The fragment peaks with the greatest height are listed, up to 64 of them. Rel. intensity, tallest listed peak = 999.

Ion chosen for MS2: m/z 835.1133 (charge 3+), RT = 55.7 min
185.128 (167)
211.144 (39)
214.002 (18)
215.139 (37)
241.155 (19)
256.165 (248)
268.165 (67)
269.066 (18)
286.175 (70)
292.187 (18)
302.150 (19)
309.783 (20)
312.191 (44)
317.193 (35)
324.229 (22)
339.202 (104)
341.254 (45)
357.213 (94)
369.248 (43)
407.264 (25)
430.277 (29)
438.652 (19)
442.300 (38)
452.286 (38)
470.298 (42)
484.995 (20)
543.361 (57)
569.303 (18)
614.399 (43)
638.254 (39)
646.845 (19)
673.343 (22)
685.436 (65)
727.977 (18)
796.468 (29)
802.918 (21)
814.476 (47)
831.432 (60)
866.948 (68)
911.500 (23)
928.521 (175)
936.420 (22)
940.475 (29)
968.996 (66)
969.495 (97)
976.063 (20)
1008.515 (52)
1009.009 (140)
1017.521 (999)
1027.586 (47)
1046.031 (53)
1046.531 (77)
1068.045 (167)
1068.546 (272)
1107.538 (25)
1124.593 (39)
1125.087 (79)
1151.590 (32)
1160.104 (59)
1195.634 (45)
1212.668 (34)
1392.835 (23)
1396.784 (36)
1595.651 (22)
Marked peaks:
m/z 185.128: b(2)
m/z 215.139: internal LT
m/z 256.165: b(3)
m/z 268.165: internal ALT-H2O
m/z 286.175: internal ALT
m/z 302.150: internal PGF
m/z 312.191: internal LTP
m/z 317.193: y(3)
m/z 341.254: a(4)
m/z 357.213: internal AALT
m/z 369.248: b(4)
m/z 430.277: y(4)
m/z 442.300: a(5)
m/z 452.286: b(5)-H2O
m/z 470.298: b(5)
m/z 543.361: y(5)
m/z 614.399: y(6)
m/z 685.436: y(7)
m/z 796.468: y(8)-H2O
m/z 802.918: y(16) 2+
m/z 814.476: y(8)
m/z 831.432: y(17) 2+
m/z 866.948: y(18) 2+
m/z 911.500: y(9)-NH3
m/z 928.521: y(9)
m/z 940.475: y(19) 2+
m/z 968.996: y(20) 2+
m/z 969.495: y(20) 2+ 13C
m/z 1008.515: y(21)-H2O 2+
m/z 1009.009: y(21)-NH3 2+
m/z 1017.521: y(21) 2+
m/z 1027.586: y(10)
m/z 1068.045: y(22) 2+
m/z 1068.546: y(22) 2+ 13C
m/z 1107.538: b(12)
m/z 1124.593: y(23) 2+
m/z 1125.087: y(23) 2+ 13C
m/z 1151.590: y(24)-NH3 2+
m/z 1160.104: y(24) 2+
m/z 1195.634: y(25) 2+
m/z 1212.668: y(12)
m/z 1396.784: y(14)
Hits: {"LAALTPGFAGADIANAVNEAALIAAR, carrying a sodium ion in place of a proton (+21.982 Da) at an undetermined site": 0.90}
Source protein: Mitochondrial respiratory chain complexes assembly protein rca1-like protein (CTHT_0029080, G0S820)
Location: 659-684
Taxon: Chaetomium thermophilum
Measured neutral mass: 2502.318 Da

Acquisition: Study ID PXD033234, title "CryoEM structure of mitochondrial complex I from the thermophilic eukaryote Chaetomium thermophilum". The sample analysed here came from Thermochaetoides thermophila. Cleavage enzyme: trypsin. Recorded with HCD fragmentation (instrument: Orbitrap Fusion Lumos).